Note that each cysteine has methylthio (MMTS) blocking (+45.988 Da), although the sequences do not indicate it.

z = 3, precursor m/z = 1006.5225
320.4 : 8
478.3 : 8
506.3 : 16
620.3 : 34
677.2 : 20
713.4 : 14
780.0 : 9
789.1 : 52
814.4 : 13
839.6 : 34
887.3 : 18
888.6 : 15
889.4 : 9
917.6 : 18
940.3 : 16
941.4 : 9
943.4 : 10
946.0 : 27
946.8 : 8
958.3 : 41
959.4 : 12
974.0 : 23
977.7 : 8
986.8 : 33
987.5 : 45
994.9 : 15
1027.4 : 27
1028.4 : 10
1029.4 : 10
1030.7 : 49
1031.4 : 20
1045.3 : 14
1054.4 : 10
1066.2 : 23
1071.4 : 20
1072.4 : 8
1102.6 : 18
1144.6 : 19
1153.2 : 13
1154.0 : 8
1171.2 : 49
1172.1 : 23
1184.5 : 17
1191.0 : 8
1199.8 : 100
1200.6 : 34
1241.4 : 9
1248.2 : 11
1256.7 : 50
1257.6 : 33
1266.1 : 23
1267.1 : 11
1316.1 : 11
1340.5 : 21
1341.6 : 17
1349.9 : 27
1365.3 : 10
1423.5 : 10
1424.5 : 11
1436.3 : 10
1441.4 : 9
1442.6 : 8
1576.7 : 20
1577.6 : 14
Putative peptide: (pyro)-QAHWNGPLASPVVTPTGHLQETPEVVAAK
Conf.: confident, 99%
Mass error: +1.7 ppm
Bonds covered: 20 of 28
Protein match: Cuticle protein (BEMITA_LOCUS7660, A0A9P0F4L8)
Protein positions: 161-189
Organism: Bemisia tabaci
Peak annotations:
y7 713.4
y8 814.4
y9 943.4
y10 1071.4
y11 1184.5
y15 1576.7
y15²⁺ 789.1
y16²⁺ 839.6
y19²⁺ 986.8
y20²⁺ 1030.7
y21²⁺ 1066.2
y23²⁺ 1171.2
y24²⁺ 1199.8
y25²⁺ 1256.7
y26²⁺ 1349.9
y27³⁺ 946.0
b4 506.3
b5 620.3
b6 677.2
b8 887.3
b9 958.3
b10 1045.3
b12 1241.4
b13 1340.5
b14 1441.4
b18²⁺ 917.6
b19²⁺ 974.0
b21²⁺ 1102.6
b22²⁺ 1153.2
b24²⁺ 1266.1
b25²⁺ 1316.1
b26²⁺ 1365.3
b28²⁺ 1436.3
y10-NH3 1054.4
y15-H2O²⁺ 780.0
b9-H2O 940.3
b10-H2O 1027.4
a4 478.3
b9-H2O+i 941.4
b9+i 959.4
y10+i 1072.4
b13+i 1341.6
b14+i 1442.6
y15+i 1577.6

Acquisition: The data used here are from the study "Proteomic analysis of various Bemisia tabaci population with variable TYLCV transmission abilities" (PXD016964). Source organism: Bemisia tabaci. The peptides come from proteins digested with trypsin. Mass spectrometer used: LTQ Orbitrap Velos. The fragment scans are low resolution (about ±0.5 m/z).